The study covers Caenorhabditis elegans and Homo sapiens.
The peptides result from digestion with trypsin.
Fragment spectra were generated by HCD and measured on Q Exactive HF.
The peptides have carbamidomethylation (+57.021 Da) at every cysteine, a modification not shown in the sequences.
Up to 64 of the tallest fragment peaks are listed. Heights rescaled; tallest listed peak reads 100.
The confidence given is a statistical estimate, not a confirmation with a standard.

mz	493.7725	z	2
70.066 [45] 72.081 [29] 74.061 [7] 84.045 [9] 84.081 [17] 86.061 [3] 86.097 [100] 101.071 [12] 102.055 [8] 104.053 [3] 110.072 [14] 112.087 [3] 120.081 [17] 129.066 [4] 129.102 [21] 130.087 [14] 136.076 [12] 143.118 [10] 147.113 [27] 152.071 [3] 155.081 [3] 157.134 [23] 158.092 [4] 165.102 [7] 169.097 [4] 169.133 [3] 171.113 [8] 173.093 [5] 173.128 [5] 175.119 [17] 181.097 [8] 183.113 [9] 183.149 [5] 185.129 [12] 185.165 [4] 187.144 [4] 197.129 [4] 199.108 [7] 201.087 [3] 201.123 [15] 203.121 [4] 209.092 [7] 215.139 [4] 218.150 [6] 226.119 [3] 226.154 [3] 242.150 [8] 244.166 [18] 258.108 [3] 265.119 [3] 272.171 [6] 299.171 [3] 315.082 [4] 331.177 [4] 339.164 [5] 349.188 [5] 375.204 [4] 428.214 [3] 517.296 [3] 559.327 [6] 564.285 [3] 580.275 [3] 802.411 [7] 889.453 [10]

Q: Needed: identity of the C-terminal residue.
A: K, that is, lysine.

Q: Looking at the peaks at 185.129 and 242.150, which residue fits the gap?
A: The gap equals 57.021 and corresponds to glycine (G), which has a residue mass of 57.021.

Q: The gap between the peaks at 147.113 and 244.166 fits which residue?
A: Spacing 97.053 -> proline (P), residue mass 97.053.

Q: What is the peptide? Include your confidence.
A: LAGLQEMPK (98%)

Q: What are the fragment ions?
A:
  147.11 y1+
  244.17 y2+
  375.20 y3+
  802.41 y7+
  185.13 b2+
  242.15 b3+
  129.10 y1-H2O+
  130.09 y1-NH3+
  226.15 y2-H2O+
  157.13 a2+
  129.07 internal AG
  143.12 internal GL-CO
  171.11 internal GL
  258.11 internal QE
  299.17 internal GLQ
  428.21 internal GLQE
  70.07 immonium P
  84.05 immonium E-H2O
  84.08 immonium K-NH3
  86.10 immonium L/I
  101.07 immonium Q
  102.06 immonium E
  104.05 immonium M

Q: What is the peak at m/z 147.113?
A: m/z 147.113 = y1+; the last residue (K), charge 1+.

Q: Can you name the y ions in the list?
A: y1, y2, y3 and y7.